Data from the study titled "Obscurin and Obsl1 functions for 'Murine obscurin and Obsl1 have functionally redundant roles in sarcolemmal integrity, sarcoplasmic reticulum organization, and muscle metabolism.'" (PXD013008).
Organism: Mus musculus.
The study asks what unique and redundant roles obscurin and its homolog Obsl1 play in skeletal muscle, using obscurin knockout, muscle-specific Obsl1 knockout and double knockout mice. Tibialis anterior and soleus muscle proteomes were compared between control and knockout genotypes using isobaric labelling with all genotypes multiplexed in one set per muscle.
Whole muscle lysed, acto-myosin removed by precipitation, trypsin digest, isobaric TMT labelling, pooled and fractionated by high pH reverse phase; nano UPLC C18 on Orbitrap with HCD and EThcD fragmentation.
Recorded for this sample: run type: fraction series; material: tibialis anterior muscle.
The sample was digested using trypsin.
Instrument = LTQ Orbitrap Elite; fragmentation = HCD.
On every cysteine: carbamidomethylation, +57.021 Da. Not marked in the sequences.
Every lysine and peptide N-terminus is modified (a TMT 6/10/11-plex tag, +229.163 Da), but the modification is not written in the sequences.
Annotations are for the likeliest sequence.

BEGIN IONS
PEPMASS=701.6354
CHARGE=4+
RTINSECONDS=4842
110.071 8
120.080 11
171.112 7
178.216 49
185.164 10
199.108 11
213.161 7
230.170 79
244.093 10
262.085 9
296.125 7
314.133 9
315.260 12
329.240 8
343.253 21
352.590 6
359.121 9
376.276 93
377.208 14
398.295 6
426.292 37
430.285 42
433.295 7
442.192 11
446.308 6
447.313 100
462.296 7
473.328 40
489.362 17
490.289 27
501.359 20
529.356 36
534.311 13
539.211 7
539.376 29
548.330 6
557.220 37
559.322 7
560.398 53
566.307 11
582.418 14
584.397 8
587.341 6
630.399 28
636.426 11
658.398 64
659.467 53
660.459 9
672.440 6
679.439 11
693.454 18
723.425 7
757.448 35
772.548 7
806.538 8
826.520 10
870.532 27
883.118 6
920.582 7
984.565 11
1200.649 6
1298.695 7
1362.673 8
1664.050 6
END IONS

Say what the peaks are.
230.170 = cleaved tag, 296.125 = internal-PTD-H2O, 314.133 = internal-PTD, 359.121 = internal-DQD, 376.276 = y1, 377.208 = b1, 426.292 = b2-CH4SO, 430.285 = y2-NH3, 442.192 = internal-PTDQ, 447.313 = y2, 462.296 = a2, 490.289 = b2, 557.220 = internal-PTDQD, 560.398 = y3, 587.341 = b3, 636.426 = b4-CH4SO, 659.467 = y4, 693.454 = b5-CH4SO, 757.448 = b5, 772.548 = y5, 806.538 = b6-CH4SO, 870.532 = b6, 920.582 = b7-CH4SO, 984.565 = b7, 1362.673 = b10

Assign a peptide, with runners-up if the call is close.
M[Oxidation]LPIGLNM[Oxidation]CAPTDQDLIVLAK
Probability correct: 99%
Other contenders: nothing close

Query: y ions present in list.
y1, y2, y3, y4 and y5.

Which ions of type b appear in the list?
b1, b2, b3, b5, b6, b7 and b10.

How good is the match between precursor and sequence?
The error is +0.9 ppm relative to the theoretical m/z of 701.6348.

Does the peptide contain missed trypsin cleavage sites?
There are none.